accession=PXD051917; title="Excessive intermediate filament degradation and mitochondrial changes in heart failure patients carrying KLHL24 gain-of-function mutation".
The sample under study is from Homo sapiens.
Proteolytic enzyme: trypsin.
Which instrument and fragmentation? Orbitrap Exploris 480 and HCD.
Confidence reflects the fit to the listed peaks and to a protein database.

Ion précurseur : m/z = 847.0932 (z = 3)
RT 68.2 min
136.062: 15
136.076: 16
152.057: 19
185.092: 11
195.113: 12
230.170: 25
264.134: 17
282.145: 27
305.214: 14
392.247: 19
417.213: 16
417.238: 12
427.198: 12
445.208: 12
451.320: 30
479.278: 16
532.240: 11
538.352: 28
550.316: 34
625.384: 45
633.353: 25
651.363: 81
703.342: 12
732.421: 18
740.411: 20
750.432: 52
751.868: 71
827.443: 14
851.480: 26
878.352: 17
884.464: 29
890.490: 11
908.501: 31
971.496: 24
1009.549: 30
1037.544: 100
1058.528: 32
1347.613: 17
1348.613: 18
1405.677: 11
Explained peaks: Y immonium 136.076, int(PS) 185.092, int(PP) 195.113, int(PPS-H2O) 264.134, int(PPS) 282.145, cleaved tag 305.214, b1 392.247, int(PPSY) 445.208, y1 451.320, b2 479.278, int(PPSYS) 532.240, y2 538.352, b3 550.316, y3 625.384, b4-H2O 633.353, b4 651.363, y11++ 703.342, b5-H2O 732.421, y4 740.411, b5 750.432, y12++ 751.868, y5 827.443, b6 851.480, y6 884.464, b7-H2O 890.490, b7 908.501, y7 971.496, a8 1009.549, b8 1037.544, y8 1058.528, y11 1405.677
ID: (tmtpro)-SSATVTGEPPSYSSGSDSSK(tmtpro)
Reliability: 0.99
Could also be: none found
Modified residues: a TMTpro tag on the N-terminus and a TMTpro tag on K20 | Formula: C94[13C]14H173N23[15N]4O42 | Monoisotopic mass: 2538.2583 Da | Error: -0.2 ppm | Bonds covered: 17 of 19 | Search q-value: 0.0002 | Organism: Homo sapiens | Precursor neutral mass: 2538.258 Da | Stretches of unproven order: P10-Y12